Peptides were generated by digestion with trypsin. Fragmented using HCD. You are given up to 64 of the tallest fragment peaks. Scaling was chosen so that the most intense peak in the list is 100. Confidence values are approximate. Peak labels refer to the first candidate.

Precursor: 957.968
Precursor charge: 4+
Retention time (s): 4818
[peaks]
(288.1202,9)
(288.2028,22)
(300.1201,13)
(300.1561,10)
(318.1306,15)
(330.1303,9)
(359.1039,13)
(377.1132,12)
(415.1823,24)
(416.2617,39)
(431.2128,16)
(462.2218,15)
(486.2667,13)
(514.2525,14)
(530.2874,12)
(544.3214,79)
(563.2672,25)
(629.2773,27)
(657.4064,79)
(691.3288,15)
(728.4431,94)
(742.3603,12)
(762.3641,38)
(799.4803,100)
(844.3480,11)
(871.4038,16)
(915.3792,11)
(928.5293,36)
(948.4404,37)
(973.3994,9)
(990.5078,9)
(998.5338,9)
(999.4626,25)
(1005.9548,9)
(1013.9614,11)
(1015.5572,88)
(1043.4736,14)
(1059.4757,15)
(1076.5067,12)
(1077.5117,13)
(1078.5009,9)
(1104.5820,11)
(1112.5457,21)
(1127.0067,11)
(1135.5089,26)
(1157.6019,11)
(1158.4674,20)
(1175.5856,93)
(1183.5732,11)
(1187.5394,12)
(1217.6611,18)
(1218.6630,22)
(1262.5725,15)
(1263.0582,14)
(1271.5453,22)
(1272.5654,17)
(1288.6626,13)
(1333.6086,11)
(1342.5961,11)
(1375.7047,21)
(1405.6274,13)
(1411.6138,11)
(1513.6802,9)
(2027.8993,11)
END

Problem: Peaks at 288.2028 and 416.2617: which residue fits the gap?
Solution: The step is 128.0589; glutamine (Q) has residue mass 128.0586 and matches it.

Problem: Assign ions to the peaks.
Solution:
* 288.2028 = y2 +IR
* 416.2617 = y3 +Q
* 544.3214 = y4 +Q
* 657.4064 = y5 +L
* 728.4431 = y6 +A
* 799.4803 = y7 +A
* 928.5293 = y8 +E
* 1015.5572 = y9 +S
* 1175.5856 = y10 +C(+57.02)
* 1288.6626 = y11 +L
* 1375.7047 = y12 +S
* 300.1561 = b3 +LAD
* 415.1823 = b4 +D
* 514.2525 = b5 +V
* 629.2773 = b6 +D
* 742.3603 = b7 +L
* 871.4038 = b8 +E
* 999.4626 = b9 +Q
* 1112.5457 = b10 +I
* 1183.5732 = b11 +A
* 1013.9614 = b18++
* 1135.5089 = b21++ +GAD
* 998.5338 = y9-NH3
* 1262.5725 = b24-NH3++
* 288.1202 = internal SEA
* 330.1303 = internal DDV
* 359.1039 = internal C(+57.02)SE-H2O
* 377.1132 = internal C(+57.02)SE

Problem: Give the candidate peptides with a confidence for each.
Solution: LADDVDLEQIANEC(+57.02)HGFVGADLASLC(+57.02)SEAALQQIR
Certainty: fairly high
Also possible: none in contention
Further peaks fit a co-eluting peptide: TSELVYNQESEWAEQQWAQTGEEK, charge 3, m/z 957.43; its peaks: b3 318.1306, b4 431.2128, y4 462.2218, y5 563.2672, y6 691.3288, y7 762.3641, y8 948.4404, y9 1076.5067, y11 1333.6086